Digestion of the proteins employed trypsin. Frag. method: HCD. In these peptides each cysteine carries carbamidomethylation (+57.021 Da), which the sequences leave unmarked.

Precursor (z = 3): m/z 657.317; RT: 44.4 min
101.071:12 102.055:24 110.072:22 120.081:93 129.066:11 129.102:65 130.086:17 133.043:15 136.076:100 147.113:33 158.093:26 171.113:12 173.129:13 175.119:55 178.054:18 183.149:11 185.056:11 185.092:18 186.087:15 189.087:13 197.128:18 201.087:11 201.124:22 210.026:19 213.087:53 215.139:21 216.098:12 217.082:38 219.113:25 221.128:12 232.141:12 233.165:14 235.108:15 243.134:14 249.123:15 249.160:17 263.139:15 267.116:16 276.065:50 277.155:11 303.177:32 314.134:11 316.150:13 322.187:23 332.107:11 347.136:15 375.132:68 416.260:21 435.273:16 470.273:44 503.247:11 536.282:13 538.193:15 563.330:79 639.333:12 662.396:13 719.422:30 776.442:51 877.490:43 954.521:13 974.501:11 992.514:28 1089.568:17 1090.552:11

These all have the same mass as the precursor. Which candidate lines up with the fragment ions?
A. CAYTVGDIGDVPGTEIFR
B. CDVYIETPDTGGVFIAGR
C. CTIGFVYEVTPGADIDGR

Choose B, CDVYIETPDTGGVFIAGR. Compare the matched b and y ions: 4 for A, 14 for B and 2 for C.

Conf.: almost certain, 99%
Fragment assignments:
175.119 y1
232.141 y2
303.177 y3
416.260 y4
563.330 y5
662.396 y6
719.422 y7
776.442 y8
877.490 y9
992.514 y10
1089.568 y11
276.065 b2
375.132 b3
538.193 b4
158.093 y1-NH3
974.501 y10-H2O
536.282 y11-H2O²⁺
133.043 a1
347.136 a3
101.071 AG-CO internal
129.066 AG internal
185.092 PD-CO internal
189.087 DT-CO internal
213.087 PD internal
215.139 IE-CO internal
216.098 TGG internal
217.082 DT internal
243.134 IE internal
249.160 YI-CO internal
263.139 VY internal
277.155 YI internal
314.134 TPD internal
102.055 imm(E)
120.081 imm(F)
136.076 imm(Y)